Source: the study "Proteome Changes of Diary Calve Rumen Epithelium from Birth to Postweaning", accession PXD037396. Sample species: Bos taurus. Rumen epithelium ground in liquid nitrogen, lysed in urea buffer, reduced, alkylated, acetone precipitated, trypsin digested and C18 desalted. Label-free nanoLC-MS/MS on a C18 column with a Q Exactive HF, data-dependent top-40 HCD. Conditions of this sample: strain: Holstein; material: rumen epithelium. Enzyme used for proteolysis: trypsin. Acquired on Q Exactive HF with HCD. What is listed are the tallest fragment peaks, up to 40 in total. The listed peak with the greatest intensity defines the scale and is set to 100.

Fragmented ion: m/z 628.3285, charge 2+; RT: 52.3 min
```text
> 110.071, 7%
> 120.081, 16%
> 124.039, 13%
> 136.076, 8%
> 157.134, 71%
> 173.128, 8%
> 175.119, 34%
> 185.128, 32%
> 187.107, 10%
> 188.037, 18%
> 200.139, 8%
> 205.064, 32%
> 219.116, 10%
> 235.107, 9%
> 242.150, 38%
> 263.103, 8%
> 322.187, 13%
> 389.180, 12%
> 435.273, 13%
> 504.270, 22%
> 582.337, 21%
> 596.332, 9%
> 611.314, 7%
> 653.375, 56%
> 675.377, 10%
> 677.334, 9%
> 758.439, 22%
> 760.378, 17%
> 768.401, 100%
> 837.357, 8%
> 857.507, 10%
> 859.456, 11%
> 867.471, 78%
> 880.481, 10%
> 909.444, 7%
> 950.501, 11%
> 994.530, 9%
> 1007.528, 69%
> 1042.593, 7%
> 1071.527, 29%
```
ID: ALGM(+15.99)VDAFIFR (99%)
Modifications: oxidation on M4
Molecular formula: C58H90N14O15S
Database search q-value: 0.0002
Observed mass: 1254.642 Da
Ion assignments: 175.119 y_1, 322.187 y_2, 435.273 y_3, 582.337 y_4, 653.375 y_5, 768.401 y_6, 867.471 y_7, 1071.527 y_9, 185.128 b_2, 242.150 b_3, 389.180 b_4, 950.501 y_8-CH4SO, 1007.528 y_9-CH4SO, 157.134 a_2, 596.332 p-CH4SO^2, 205.064 internal GM(+15.99), 120.081 immonium F